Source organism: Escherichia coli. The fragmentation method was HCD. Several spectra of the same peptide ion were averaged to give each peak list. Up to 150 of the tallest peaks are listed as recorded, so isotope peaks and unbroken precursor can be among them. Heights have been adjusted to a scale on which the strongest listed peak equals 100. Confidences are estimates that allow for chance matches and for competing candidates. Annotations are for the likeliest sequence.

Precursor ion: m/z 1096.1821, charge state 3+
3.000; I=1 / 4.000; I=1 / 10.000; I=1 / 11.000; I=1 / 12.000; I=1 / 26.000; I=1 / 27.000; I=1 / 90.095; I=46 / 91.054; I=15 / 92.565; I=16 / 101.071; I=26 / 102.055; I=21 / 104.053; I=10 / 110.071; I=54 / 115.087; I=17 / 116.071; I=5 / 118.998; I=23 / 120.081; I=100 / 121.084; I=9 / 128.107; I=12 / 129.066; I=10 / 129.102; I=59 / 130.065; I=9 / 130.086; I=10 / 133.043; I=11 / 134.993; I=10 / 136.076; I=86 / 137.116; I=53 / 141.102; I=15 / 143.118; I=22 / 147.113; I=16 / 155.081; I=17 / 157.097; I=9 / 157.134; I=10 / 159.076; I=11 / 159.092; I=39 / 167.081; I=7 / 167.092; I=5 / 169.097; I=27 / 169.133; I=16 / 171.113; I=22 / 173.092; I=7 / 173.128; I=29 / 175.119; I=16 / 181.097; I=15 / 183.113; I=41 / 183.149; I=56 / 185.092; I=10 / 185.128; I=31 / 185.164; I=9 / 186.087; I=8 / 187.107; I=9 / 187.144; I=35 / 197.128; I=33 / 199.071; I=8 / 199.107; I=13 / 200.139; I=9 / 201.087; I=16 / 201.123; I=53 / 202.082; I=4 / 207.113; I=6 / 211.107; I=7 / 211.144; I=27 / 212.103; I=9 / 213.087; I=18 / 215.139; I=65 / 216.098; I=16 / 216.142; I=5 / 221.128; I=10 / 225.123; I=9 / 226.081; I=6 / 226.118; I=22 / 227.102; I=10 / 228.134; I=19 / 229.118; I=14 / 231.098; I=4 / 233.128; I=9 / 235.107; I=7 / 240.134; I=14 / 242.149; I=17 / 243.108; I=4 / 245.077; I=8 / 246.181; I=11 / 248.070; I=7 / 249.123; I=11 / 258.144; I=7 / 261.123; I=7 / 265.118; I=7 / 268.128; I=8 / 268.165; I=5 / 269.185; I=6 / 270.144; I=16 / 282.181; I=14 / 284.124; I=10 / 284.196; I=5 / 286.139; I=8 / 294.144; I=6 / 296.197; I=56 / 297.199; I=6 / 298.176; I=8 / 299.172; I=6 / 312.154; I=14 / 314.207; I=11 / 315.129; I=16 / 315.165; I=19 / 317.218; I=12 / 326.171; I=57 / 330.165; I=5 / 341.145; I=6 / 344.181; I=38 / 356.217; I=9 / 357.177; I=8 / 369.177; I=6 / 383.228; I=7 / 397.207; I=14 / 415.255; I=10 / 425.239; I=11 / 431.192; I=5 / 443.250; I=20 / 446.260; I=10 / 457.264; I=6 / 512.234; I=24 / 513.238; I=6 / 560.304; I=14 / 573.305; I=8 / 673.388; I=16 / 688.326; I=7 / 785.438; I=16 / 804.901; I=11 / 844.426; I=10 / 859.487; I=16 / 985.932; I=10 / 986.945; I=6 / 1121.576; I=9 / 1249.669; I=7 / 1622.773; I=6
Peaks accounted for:
E immonium: 102.055
M immonium: 104.053
F immonium: 120.081
F immonium isotope: 121.084
y1-H2O: 129.102
y1-NH3: 130.086
C(cam) immonium: 133.043
y1: 147.113
a2: 173.128
b2-H2O: 183.113
b2: 201.123
internal LSG-H2O: 240.134
y2: 246.181
internal LSG: 258.144
b3-H2O: 296.197
b3-H2O isotope: 297.199
internal ELS-H2O: 312.154
b3: 314.207
internal NEA: 315.129
y3: 317.218
internal PID: 326.171
internal ELS: 330.165
internal TLE: 344.181
internal LEL: 356.217
internal LNE: 357.177
internal PIDA: 397.207
a4: 415.255
b4-H2O: 425.239
b4: 443.250
y4: 446.260
internal TLEL: 457.264
internal PIDAN(deam): 512.234
internal PIDAN(deam) isotope: 513.238
y5: 560.304
y6: 673.388
y14++: 804.901
y8: 859.487
y10: 1121.576
y11: 1249.669
Top hit: VTLELSGC(cam)PIDAN(deam)GFCPM(ox)DKFDSVLNEAVK, 90%
PTMs: carbamidomethylation on C8, deamidation on N13 and oxidation on M18; Share of listed intensity explained: 37%; Stretches of unproven order: V1-T2, L5-C16, P17-D19, F21-D22, S23-V24